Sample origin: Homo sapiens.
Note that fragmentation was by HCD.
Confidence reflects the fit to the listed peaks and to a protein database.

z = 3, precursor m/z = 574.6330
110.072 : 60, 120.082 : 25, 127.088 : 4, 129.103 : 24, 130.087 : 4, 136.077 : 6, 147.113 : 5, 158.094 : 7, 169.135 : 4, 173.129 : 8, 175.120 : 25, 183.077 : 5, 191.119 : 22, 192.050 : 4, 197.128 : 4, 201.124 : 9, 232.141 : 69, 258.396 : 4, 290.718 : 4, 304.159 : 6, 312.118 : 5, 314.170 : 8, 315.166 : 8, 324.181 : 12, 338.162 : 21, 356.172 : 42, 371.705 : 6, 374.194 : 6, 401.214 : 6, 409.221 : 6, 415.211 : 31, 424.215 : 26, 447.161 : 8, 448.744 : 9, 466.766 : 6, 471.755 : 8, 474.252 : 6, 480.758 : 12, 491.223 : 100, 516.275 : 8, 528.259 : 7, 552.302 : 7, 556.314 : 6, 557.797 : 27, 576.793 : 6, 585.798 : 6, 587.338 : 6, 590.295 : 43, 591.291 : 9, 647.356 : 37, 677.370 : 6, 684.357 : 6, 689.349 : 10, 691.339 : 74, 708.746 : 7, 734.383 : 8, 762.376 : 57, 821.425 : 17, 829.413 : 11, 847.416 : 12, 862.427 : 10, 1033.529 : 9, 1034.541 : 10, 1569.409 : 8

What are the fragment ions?
y_1 175.120
y_2 232.141
y_5 491.223
y_6 590.295
y_7 691.339
y_8 762.376
y_11 1033.529
y_12²⁺ 585.798
b_3 356.172
b_6 689.349
b_8 847.416
b_8²⁺ 424.215
b_9²⁺ 480.758
b_10²⁺ 516.275
y_1-NH3 158.094
y_12-H2O²⁺ 576.793
b_3-H2O 338.162
b_8-H2O 829.413
b_8-H2O²⁺ 415.211
b_9-H2O²⁺ 471.755
b_11-H2O²⁺ 557.797
a_2 191.119
PV-CO internal 169.135
TV-CO internal 173.129
PV internal 197.128
TV internal 201.124
HGTL internal 409.221
H immonium 110.072
F immonium 120.082
y_11 13C 1034.541

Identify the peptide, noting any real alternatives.
1. AFHPVHGTLATVGSDGR: 99%

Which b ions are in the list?
b3, b6, b8, b9 and b10.

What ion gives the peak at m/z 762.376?
What appears at m/z 762.376 is y_8, namely the last 8 residues (ATVGSDGR), charge 1+.

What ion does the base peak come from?
The peak at m/z 491.223 is the ion y_5, which here means the last 5 residues (GSDGR), charge 1+.

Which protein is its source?
mRNA export factor RAE1 (RAE1, P78406), residues 280 to 296.